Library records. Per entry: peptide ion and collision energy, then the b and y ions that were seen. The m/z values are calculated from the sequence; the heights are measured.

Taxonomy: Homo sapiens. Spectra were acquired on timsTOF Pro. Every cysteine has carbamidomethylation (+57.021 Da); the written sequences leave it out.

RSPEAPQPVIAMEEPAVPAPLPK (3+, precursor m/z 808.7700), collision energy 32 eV
244.166 37 y2+
432.222 59 b8++
445.279 42 y9++
454.302 46 y4+
470.236 32 b4+
481.756 48 b9++
509.800 48 y10++
525.340 35 y5+
538.298 86 b10++
541.273 24 b5+
573.817 57 b11++
574.322 40 y11++
622.392 65 y6+
638.326 38 b6+
639.337 39 b12++
639.842 100 y12++
703.858 39 b13++
721.461 25 y7+
731.902 35 y14++
766.384 62 b7+
768.380 31 b14++
792.498 32 y8+
852.425 21 b16++
863.437 39 b8+
889.551 70 y9+
901.959 53 b17++
942.519 27 y18++
962.505 48 b9+
1018.593 28 y10+
1075.589 26 b10+
1146.627 37 b11+
1147.636 75 y11+
1277.667 28 b12+
1278.676 29 y12+
1349.713 25 y13+

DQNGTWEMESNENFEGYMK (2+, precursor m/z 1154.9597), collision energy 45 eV
278.153 100 y2+
498.238 88 y4+
516.205 50 b5+
627.281 58 y5+
702.284 60 b6+
831.327 73 b7+
888.392 61 y7+
962.367 75 b8+
1091.410 9 b9+
1131.478 64 y9+
1218.510 9 y10+
1347.552 79 y11+
1478.593 91 y12+

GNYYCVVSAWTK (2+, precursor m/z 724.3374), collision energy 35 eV
335.135 47 b3+
434.240 85 y3+
498.198 45 b4+
592.309 64 y5+
691.377 100 y6+
757.297 58 b6+
790.446 40 y7+
950.476 62 y8+
1113.540 53 y9+
1276.603 61 y10+